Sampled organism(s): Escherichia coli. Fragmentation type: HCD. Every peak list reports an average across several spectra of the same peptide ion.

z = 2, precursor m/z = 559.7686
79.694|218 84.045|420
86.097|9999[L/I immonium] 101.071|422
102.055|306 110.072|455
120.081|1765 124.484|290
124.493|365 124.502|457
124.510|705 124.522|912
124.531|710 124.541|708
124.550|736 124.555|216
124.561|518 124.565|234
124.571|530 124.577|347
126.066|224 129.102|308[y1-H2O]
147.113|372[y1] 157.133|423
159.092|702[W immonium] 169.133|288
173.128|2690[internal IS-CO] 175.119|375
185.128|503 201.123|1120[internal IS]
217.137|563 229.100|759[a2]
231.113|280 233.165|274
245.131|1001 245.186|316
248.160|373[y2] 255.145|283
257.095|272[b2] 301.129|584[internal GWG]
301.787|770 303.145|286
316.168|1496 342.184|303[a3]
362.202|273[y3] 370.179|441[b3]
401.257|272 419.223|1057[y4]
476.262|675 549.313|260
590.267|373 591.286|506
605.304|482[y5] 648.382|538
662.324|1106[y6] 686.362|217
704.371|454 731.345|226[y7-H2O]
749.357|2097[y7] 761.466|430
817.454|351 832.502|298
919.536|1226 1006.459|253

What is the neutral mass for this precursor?
1117.523 Da [(m/z − 1.00728) × 2].

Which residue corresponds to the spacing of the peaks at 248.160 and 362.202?
Subtraction gives 114.042, which matches the residue mass of asparagine (N) (114.043).

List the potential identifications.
{"C(+39.99)LISGWGNTK": 0.99}

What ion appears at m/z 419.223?
m/z 419.223 = y4; the last 4 residues (GNTK), charge 1+.

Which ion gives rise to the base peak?
m/z 86.097 is due to L/I immonium, that is, the immonium ion of leucine or isoleucine.